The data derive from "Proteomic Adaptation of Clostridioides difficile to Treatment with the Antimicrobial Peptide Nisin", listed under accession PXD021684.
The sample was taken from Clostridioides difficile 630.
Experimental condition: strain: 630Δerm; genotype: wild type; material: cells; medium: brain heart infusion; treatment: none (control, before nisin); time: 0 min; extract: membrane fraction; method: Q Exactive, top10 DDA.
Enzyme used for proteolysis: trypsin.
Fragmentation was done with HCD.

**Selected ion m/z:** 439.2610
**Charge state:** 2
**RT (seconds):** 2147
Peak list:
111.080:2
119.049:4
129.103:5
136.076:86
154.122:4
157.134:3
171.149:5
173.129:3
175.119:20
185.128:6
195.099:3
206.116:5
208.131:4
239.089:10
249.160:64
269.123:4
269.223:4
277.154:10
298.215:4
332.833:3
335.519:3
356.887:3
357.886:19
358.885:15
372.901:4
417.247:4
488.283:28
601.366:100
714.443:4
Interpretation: YILALER
Chance of being right: 98%
Other candidates: none in contention
Molecular formula: C41H68N10O11
Monoisotopic mass: 876.5069 Da
Error: +0.6 ppm
Explained intensity: 76%
Cleavages seen: 4 of 6
From protein: Glycosyltransferase (CD630_02400, Q18CX6)
Position in protein: 483-489
Organism: Clostridioides difficile
Observed mass: 876.507 Da
Order not shown by the fragments: Y1-I2, L5-E6
Matched peaks:
| m/z | ion |
|---|---|
| 175.119 | y1 |
| 417.247 | y3 |
| 488.283 | y4 |
| 601.366 | y5 |
| 277.154 | b2 |
| 249.160 | a2 |
| 157.134 | LA-28 internal |
| 185.128 | LA internal |
| 298.215 | ILA internal |
| 136.076 | immonium Y |